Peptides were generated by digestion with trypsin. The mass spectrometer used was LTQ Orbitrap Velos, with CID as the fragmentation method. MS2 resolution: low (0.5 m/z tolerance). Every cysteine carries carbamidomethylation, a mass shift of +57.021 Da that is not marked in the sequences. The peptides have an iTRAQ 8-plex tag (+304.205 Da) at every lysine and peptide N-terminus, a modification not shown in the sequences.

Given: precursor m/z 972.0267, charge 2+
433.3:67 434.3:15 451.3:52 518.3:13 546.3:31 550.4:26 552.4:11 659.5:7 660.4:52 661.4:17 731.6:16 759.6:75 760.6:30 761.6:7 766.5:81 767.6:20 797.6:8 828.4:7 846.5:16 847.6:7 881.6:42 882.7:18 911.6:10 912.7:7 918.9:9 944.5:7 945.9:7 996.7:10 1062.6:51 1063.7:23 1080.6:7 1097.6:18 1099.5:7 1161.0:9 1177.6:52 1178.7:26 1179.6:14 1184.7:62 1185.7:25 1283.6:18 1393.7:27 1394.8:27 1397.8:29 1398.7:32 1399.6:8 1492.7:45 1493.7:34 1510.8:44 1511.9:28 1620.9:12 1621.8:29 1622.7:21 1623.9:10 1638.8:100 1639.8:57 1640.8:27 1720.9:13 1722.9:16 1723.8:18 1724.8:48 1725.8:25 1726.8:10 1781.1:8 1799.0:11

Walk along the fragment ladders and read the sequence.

The neutral mass of the precursor (m/z 972.0267, 2+) is 1942.039 Da.

With water plus a proton (19.018) as the starting point, the y ladder from the C-terminus reads:
y1 451.3: +432.3 = K(+304.21)
y2 550.4: +99.1 = V
y4 766.5: +216.1 = a mass that would fit D + T, or E + S
y5 881.6: +115.1 = D
y6 996.7: +115.1 = D
y7 1097.6: +100.9 = T
y8 1184.7: +87.1 = S
y9 1283.6: +98.9 = V
y10 1397.8: +114.2 = N
y11 1510.8: +113.0 = L/I
Final y -> MH+: 432.2 = Q with the terminal +304.21

Series: b; read from: N-terminus; start: a proton (1.007):
b1 433.3: +432.3 = Q with the terminal +304.21
b2 546.3: +113.0 = L/I
b3 660.4: +114.1 = N
b4 759.6: +99.2 = V
b5 846.5: +86.9 = S
b7 1062.6: +216.1 = a mass that would fit D + T, or E + S
b8 1177.6: +115.0 = D
b10 1393.7: +216.1 = a mass that would fit D + T, or E + S
b11 1492.7: +99.0 = V
From the final b ion to the whole peptide (MH+ minus water): 432.3 = K(+304.21)

Reading, N- to C-terminus: QLNVSTDD<gap 216.1>VK (unresolved stretches are given as masses). Mass does not tell L from I, so L stands for either.

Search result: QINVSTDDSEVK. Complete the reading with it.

SE accounts for the 216.1 gap (calc. 216.075).
Calculated mass 1942.047 Da; observed 1942.039 Da.

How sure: near certain
Fragment ions: b1 = 433.3; y1 = 451.3; a2 = 518.3; b2 = 546.3; y2 = 550.4; b3 = 660.4; b3 M+1 = 661.4; a4 = 731.6; b4 = 759.6; b4 M+1 = 760.6; y4 = 766.5; y4 M+1 = 767.6; b5-H2O = 828.4; b5 = 846.5; b5 M+1 = 847.6; y5 = 881.6; y5 M+1 = 882.7; y6 = 996.7; b7 = 1062.6; b7 M+1 = 1063.7; y7-NH3 = 1080.6; y7 = 1097.6; b8 = 1177.6; b8 M+1 = 1178.7; y8 = 1184.7; y8 M+1 = 1185.7; y9 = 1283.6; b10 = 1393.7; b10 M+1 = 1394.8; y10 = 1397.8; b11 = 1492.7; b11 M+1 = 1493.7; y11 = 1510.8; y11 M+1 = 1511.9